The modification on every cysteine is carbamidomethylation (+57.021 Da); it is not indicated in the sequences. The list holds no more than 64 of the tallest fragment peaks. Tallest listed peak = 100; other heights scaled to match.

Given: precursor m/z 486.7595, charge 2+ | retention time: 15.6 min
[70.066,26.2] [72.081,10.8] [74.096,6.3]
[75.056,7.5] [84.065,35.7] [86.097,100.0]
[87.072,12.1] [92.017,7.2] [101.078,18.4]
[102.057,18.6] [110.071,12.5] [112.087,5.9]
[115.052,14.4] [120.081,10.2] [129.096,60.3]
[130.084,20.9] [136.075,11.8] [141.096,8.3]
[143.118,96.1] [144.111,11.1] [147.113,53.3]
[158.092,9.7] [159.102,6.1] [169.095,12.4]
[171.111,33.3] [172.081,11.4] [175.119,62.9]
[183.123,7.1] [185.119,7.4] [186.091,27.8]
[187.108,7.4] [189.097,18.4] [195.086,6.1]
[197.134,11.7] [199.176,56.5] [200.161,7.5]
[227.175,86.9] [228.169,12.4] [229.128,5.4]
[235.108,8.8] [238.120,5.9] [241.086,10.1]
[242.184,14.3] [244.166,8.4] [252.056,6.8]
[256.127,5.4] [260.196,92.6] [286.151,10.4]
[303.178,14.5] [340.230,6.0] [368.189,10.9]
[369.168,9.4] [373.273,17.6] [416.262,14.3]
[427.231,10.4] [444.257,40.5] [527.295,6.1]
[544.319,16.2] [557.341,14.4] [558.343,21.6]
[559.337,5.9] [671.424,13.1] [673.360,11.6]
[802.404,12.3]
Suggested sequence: GLEEQLQR
Match probability: 99%
PTMs: none
Calculated mass: 971.5036 Da
Error: +0.9 ppm
Intensity explained: 30%
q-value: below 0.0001
Protein's organism: Mus musculus
Residues the ladder does not order: G1-L2
Peaks accounted for:
[70.066,26.2](unassigned) [72.081,10.8](unassigned) [74.096,6.3](unassigned)
[75.056,7.5](unassigned) [84.065,35.7](unassigned) [86.097,100.0](imm L/I)
[87.072,12.1](unassigned) [92.017,7.2](unassigned) [101.078,18.4](unassigned)
[102.057,18.6](unassigned) [110.071,12.5](unassigned) [112.087,5.9](imm R-NH3)
[115.052,14.4](unassigned) [120.081,10.2](unassigned) [129.096,60.3](unassigned)
[130.084,20.9](unassigned) [136.075,11.8](unassigned) [141.096,8.3](unassigned)
[143.118,96.1](a2) [144.111,11.1](unassigned) [147.113,53.3](unassigned)
[158.092,9.7](y1-NH3) [159.102,6.1](unassigned) [169.095,12.4](unassigned)
[171.111,33.3](b2) [172.081,11.4](unassigned) [175.119,62.9](y1)
[183.123,7.1](unassigned) [185.119,7.4](unassigned) [186.091,27.8](unassigned)
[187.108,7.4](unassigned) [189.097,18.4](unassigned) [195.086,6.1](unassigned)
[197.134,11.7](unassigned) [199.176,56.5](unassigned) [200.161,7.5](unassigned)
[227.175,86.9](unassigned) [228.169,12.4](unassigned) [229.128,5.4](unassigned)
[235.108,8.8](unassigned) [238.120,5.9](unassigned) [241.086,10.1](unassigned)
[242.184,14.3](unassigned) [244.166,8.4](unassigned) [252.056,6.8](unassigned)
[256.127,5.4](unassigned) [260.196,92.6](unassigned) [286.151,10.4](y2-NH3)
[303.178,14.5](y2) [340.230,6.0](unassigned) [368.189,10.9](unassigned)
[369.168,9.4](unassigned) [373.273,17.6](unassigned) [416.262,14.3](y3)
[427.231,10.4](unassigned) [444.257,40.5](unassigned) [527.295,6.1](y4-NH3)
[544.319,16.2](y4) [557.341,14.4](unassigned) [558.343,21.6](unassigned)
[559.337,5.9](unassigned) [671.424,13.1](unassigned) [673.360,11.6](y5)
[802.404,12.3](y6)

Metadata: The sample derives from Mus musculus. The sample: strain: C57BL/6J; material: retina; extract: global proteome (no glycan enrichment). The protease used was trypsin. Instrument | LTQ Orbitrap Velos.